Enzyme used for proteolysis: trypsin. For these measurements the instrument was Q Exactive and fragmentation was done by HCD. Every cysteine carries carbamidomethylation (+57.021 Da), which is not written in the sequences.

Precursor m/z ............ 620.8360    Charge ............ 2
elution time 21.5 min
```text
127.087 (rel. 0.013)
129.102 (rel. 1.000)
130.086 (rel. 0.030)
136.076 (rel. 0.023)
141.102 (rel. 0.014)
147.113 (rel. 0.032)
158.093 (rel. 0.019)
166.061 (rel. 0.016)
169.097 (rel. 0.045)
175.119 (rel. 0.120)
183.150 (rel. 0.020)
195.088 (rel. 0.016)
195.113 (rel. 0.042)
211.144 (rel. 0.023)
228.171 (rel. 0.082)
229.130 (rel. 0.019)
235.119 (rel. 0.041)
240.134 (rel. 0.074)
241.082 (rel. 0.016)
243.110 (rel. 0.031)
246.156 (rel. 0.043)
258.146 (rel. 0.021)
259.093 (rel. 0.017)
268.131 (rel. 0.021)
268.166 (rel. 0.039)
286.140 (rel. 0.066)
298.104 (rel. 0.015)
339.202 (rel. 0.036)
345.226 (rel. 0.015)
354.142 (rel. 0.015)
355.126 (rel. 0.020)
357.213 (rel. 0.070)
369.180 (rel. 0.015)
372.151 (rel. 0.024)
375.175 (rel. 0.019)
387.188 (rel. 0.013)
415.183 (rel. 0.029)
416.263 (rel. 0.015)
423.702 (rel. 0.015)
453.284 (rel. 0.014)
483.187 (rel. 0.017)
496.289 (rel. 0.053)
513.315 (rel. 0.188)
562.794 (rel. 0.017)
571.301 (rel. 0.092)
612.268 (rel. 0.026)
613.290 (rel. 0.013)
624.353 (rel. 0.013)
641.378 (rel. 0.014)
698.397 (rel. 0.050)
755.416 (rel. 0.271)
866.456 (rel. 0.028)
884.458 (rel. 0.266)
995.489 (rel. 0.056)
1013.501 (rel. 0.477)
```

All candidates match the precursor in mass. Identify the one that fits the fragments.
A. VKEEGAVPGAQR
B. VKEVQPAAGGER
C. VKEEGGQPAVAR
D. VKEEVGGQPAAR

C (VKEEGGQPAVAR).

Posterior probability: 99%
Assigned peaks: 175.12 [y1 +R]; 246.16 [y2 +A]; 345.23 [y3 +V]; 416.26 [y4 +A]; 513.32 [y5 +P]; 641.38 [y6 +Q]; 698.40 [y7 +G]; 755.42 [y8 +G]; 884.46 [y9 +E]; 1013.50 [y10 +E]; 571.30 [y11++ +K]; 228.17 [b2 +VK]; 357.21 [b3 +E]; 158.09 [y1-NH3]; 229.13 [y2-NH3]; 496.29 [y5-NH3]; 624.35 [y6-NH3]; 866.46 [y9-H2O]; 995.49 [y10-H2O]; 562.79 [y11-NH3++]; 211.14 [b2-NH3]; 339.20 [b3-H2O]; 141.10 [int PA-CO]; 169.10 [int PA]; 240.13 [int KE-H2O]; 241.08 [int EE-H2O]; 243.11 [int GGQ]; 258.15 [int KE]; 259.09 [int EE]; 268.17 [int PAV]; 369.18 [int KEE-H2O]; 372.15 [int EGGQ]; 387.19 [int KEE]